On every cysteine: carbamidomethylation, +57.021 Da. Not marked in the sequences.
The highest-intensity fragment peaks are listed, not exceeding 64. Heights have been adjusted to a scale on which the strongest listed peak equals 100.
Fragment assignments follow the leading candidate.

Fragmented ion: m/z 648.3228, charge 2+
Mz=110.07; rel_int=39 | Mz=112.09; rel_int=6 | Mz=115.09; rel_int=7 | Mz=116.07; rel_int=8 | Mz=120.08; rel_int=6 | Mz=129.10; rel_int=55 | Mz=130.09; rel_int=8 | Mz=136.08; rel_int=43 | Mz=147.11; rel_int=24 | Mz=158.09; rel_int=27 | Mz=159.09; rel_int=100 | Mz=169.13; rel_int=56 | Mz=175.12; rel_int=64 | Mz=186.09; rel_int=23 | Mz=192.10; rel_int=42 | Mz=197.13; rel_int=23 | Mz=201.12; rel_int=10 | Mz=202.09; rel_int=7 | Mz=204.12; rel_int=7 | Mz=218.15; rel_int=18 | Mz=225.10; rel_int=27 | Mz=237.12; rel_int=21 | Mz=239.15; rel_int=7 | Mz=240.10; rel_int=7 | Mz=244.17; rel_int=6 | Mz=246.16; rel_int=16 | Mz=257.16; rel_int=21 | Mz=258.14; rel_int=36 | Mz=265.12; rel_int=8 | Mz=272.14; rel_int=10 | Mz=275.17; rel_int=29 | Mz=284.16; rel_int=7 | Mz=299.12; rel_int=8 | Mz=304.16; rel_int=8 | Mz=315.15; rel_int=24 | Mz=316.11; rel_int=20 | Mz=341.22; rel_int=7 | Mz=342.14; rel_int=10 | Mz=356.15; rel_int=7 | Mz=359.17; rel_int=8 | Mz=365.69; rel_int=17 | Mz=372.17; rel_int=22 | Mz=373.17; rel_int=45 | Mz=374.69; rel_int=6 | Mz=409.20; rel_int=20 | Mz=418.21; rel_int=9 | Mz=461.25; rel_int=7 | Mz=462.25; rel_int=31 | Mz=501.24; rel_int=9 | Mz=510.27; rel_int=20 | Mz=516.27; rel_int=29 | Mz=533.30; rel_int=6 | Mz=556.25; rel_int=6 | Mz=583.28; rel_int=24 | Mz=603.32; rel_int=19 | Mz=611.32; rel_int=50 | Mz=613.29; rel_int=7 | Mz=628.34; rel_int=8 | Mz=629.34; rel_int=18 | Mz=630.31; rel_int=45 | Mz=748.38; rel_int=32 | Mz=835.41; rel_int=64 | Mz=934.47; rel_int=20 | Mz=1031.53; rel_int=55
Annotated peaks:
175.12,y1 +R
510.27,y4 +STF
611.32,y5 +T
748.38,y6 +H
374.69,y6²⁺
835.41,y7 +S
418.21,y7²⁺
934.47,y8 +V
1031.53,y9 +P
516.27,y9²⁺
265.12,b2 +YT
158.09,y1-NH3
365.69,y6-H2O²⁺
409.20,y7-H2O²⁺
237.12,a2
284.16,internal PVS
110.07,H immonium
112.09,R-NH3 immonium
120.08,F immonium
136.08,Y immonium
Suggested sequence: YTPVSHTSTFR
Match confidence: 99%
Precursor error: +0.3 ppm
Intensity explained: 38%
Source protein: Autophagy-related protein 3 (apg-3, Q7SDY2)
Species: Neurospora crassa
Observed mass: 1294.631 Da
Order not shown by the fragments: Y1-T2, S8-F10

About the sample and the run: Taxonomy: Neurospora crassa. Experimental condition: strain: FGSC 2489; genotype: wild type; medium: Vogel's salts, pre-grown on 2% sucrose; treatment: cellobiose; dose: 0.5%; time: 2 minute. Protease: trypsin. Mass spectrometer: Q Exactive.